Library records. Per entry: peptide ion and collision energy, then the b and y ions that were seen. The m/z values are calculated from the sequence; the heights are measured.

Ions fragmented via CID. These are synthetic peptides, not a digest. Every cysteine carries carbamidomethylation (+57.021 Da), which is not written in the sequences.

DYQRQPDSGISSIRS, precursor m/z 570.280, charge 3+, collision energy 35
188.121	1	y3 2+
262.151	2	y2
275.153	1	y5 2+
279.098	4	b2
282.132	1	b4 2+
331.695	2	y6 2+
346.162	4	b5 2+
360.206	1	y7 2+
375.235	6	y3
394.688	2	b6 2+
403.722	2	y8 2+
407.156	3	b3
452.201	11	b7 2+
461.235	3	y9 2+
462.267	20	y4
495.717	14	b8 2+
509.762	23	y10 2+
524.228	19	b9 2+
549.299	100	y5
563.257	5	b4
573.791	1	y11 2+
580.770	25	b10 2+
624.286	22	b11 2+
651.842	13	y12 2+
662.383	9	y6
667.802	3	b12 2+
691.316	23	b5
715.871	36	y13 2+
719.405	12	y7
724.344	1	b13 2+
788.369	2	b6
797.403	1	y14 2+
802.395	7	b14 2+
806.437	9	y8
903.396	3	b7
921.464	2	y9
990.428	2	b8
1018.516	2	y10
1047.449	7	b9
1146.575	1	y11
1160.533	1	b10
1247.565	1	b11
1334.597	1	b12

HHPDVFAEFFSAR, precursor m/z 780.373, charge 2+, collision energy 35
246.156	1	y2
275.125	21	b2
333.188	1	y3
367.174	1	b6 2+
372.178	1	b3
402.693	1	b7 2+
414.206	1	y7 2+
467.214	1	b8 2+
480.257	1	y4
487.205	1	b4
537.274	1	y9 2+
540.749	1	b9 2+
586.273	1	b5
594.788	1	y10 2+
614.283	1	b10 2+
627.325	3	y5
643.314	3	y11 2+
657.799	1	b11 2+
711.844	41	y12 2+
733.342	1	b6
756.367	2	y6
804.379	1	b7
827.405	2	y7
933.421	2	b8
974.473	3	y8
1073.542	4	y9
1080.490	1	b9
1188.568	3	y10
1227.558	1	b10
1285.621	100	y11
1314.590	1	b11
1385.627	1	b12
1422.680	1	y12

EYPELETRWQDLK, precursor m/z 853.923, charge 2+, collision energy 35
260.197	25	y2
293.113	1	b2
375.224	8	y3
390.166	2	b3
423.235	2	y6 2+
473.759	1	y7 2+
503.282	5	y4
519.209	2	b4
538.280	2	y8 2+
594.822	9	y9 2+
632.293	2	b5
659.344	3	y10 2+
666.815	1	b10 2+
689.362	18	y5
707.870	69	y11 2+
724.328	9	b11 2+
761.335	10	b6
789.402	62	y12 2+
845.463	100	y6
946.510	20	y7
1018.484	12	b8
1075.553	10	y8
1188.637	13	y9
1204.563	6	b9
1317.680	1	y10
1332.622	9	b10
1414.733	7	y11
1447.649	71	b11
1560.733	16	b12

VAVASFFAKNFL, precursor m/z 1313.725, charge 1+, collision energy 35
393.213	1	y3
428.250	1	b5
521.308	8	y4
575.319	5	b6
592.345	11	y5
722.387	14	b7
739.414	12	y6
793.424	16	b8
886.482	7	y7
921.519	14	b9
973.514	11	y8
1035.562	52	b10
1044.551	8	y9
1143.620	6	y10
1182.631	100	b11
1214.657	1	y11

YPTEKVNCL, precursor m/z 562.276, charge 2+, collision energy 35
261.123	19	b2
292.133	9	y2
310.158	1	b5 2+
317.173	1	y5 2+
362.171	3	b3
381.694	1	y6 2+
406.175	7	y3
416.714	5	b7 2+
432.218	7	y7 2+
480.745	100	y8 2+
491.214	5	b4
496.729	14	b8 2+
619.309	3	b5
633.339	12	y5
718.377	7	b6
762.381	14	y6
832.420	9	b7
863.429	43	y7
960.482	9	y8
992.451	1	b8

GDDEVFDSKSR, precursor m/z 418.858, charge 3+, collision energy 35
131.579	1	y2 2+
173.056	9	b2
175.119	2	y1
195.627	1	y3 2+
239.143	8	y4 2+
262.151	1	y2
288.083	4	b3
296.656	9	y5 2+
370.190	30	y6 2+
390.246	1	y3
419.725	2	y7 2+
477.278	2	y4
484.246	18	y8 2+
497.212	1	b9 2+
516.194	3	b5
540.728	1	b10 2+
541.759	100	y9 2+
592.305	7	y5
599.273	2	y10 2+
663.262	1	b6
739.373	1	y6
778.289	1	b7
838.442	1	y7
865.321	1	b8
967.484	1	y8
993.416	1	b9

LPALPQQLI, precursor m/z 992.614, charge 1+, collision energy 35
282.181	1	b3
373.245	5	y3
395.265	2	b4
492.318	1	b5
501.303	1	y4
598.356	100	y5
620.377	7	b6
711.440	21	y6
748.435	29	b7
782.477	1	y7
861.519	54	b8
879.530	14	y8

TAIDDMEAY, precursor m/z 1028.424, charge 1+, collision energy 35
286.176	1	b3
382.161	1	y3
401.203	4	b4
513.201	2	y4
516.230	11	b5
628.228	1	y5
647.271	13	b6
743.255	3	y6
776.313	44	b7
847.350	100	b8
856.339	8	y7
927.376	1	y8

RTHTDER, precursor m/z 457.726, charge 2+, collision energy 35
175.119	9	y1
258.156	2	b2
304.162	89	y2
306.148	1	b5 2+
329.151	1	y5 2+
370.670	1	b6 2+
379.675	1	y6 2+
419.188	2	y3
496.263	1	b4
520.236	1	y4
611.290	100	b5
657.295	1	y5
740.332	5	b6
758.343	2	y6

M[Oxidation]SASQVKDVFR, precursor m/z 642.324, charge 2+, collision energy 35
235.075	19	b2
306.112	13	b3
322.187	19	y2
382.227	1	y6 2+
393.144	6	b4
421.256	100	y3
432.200	2	b8 2+
446.256	4	y7 2+
489.772	27	y8 2+
521.202	9	b5
525.291	48	y9 2+
536.283	63	y4
555.268	12	b10 2+
568.807	15	y10 2+
620.271	33	b6
664.378	76	y5
748.366	6	b7
763.446	50	y6
863.393	62	b8
891.505	27	y7
962.461	14	b9
978.537	61	y8
1049.574	19	y9
1109.530	20	b10
1136.606	5	y10